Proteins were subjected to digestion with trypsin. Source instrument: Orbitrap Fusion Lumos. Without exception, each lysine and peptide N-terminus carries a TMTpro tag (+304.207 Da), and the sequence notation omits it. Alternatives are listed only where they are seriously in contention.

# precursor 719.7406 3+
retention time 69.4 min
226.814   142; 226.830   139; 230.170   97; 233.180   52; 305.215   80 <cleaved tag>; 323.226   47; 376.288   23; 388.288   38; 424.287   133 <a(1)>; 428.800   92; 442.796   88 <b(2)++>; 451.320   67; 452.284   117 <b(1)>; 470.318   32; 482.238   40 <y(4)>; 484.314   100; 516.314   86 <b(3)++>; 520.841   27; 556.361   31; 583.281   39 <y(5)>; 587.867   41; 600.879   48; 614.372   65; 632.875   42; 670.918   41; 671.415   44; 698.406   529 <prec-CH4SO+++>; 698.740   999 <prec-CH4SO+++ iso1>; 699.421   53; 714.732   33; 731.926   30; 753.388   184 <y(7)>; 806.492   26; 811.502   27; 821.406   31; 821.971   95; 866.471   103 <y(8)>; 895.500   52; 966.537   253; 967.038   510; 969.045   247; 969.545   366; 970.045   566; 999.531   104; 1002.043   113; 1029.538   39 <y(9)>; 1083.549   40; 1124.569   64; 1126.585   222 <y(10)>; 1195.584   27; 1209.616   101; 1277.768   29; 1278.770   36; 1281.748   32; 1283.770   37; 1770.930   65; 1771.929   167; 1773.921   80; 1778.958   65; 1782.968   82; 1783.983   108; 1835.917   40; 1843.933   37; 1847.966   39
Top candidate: FKM[Oxidation]PYIGLTGSYR (prob. 0.90)
Modifications: oxidation on M3
Monoisotopic mass: 2156.1949 Da
Matched intensity: 36%
Cleavages seen: 8 of 12
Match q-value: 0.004
Order not shown by the fragments: G7-L8, G10-R13